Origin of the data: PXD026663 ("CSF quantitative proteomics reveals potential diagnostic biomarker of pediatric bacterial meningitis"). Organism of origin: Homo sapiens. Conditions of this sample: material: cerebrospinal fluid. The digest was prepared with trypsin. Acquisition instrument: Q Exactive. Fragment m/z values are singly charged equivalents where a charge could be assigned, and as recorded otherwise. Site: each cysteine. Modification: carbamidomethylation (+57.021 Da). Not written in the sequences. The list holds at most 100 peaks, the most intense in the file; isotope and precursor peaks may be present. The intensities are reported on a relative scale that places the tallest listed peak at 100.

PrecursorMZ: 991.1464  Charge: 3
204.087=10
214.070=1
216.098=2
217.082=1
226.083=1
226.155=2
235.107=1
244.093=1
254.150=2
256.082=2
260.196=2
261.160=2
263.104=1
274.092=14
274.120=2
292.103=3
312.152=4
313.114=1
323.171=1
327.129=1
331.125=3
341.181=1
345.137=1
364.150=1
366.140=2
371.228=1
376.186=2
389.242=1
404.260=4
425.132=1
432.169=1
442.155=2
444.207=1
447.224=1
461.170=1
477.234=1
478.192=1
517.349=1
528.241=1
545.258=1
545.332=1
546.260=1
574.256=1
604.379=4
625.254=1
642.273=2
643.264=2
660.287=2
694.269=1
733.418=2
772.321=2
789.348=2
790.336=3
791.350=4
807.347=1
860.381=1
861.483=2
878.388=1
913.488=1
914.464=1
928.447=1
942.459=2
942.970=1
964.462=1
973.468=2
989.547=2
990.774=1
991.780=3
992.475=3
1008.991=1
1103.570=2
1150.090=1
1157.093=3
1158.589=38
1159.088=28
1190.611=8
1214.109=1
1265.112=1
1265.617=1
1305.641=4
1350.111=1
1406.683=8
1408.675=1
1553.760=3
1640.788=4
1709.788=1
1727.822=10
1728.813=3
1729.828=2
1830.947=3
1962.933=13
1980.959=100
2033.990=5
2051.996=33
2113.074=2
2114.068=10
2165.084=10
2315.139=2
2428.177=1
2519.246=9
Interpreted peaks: 404.260 y3 +TKR, 517.349 y4 +I, 604.379 y5 +S, 733.418 y6 +E, 861.483 y7 +Q, 1103.570 y9 +NQ, 1190.611 y10 +S, 1305.641 y11 +D, 1406.683 y12 +T, 1553.760 y13 +F, 1640.788 y14 +S, 1727.822 y15 +S, 942.459 y17++ +GV, 1980.959 y18 +P, 2051.996 y19 +A, 2165.084 y20 +L, 1214.109 y22++ +DF, 444.207 b4, 545.258 b5 +T, 660.287 b6 +D, 807.347 b7 +F, 1709.788 y15-H2O, 1962.933 y18-H2O, 2033.990 y19-H2O, 312.152 b3-H2O, 642.273 b6-H2O, 643.264 b6-NH3, 789.348 b7-H2O, 790.336 b7-NH3, 973.468 b9-H2O, 216.098 NT internal, 217.082 SE internal, 226.083 EN-H2O internal, 235.107 SF internal, 244.093 EN internal, 254.150 PGV internal, 261.160 FL internal, 263.104 DF internal, 313.114 SEN-H2O internal, 331.125 SEN internal, 341.181 PGVS internal, 364.150 TDF internal, 376.186 DFL internal, 447.224 DFLA internal, 477.234 TDFL internal, 478.192 NTDF internal, 1728.813 y15 13C, 1729.828 y15 13C2
Candidate: LSENTDFLAPGVSSFTDSNQQESITKR
Reliability: 99%
Calculated monoisotopic mass: 2970.4207 Da; Mass error: -1.1 ppm; Explained intensity: 61%; Bonds covered: 19 of 26; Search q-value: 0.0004; Precursor neutral mass: 2970.417 Da; Stretches of unproven order: L1-N4, G11-V12, N19-Q20, T25-R27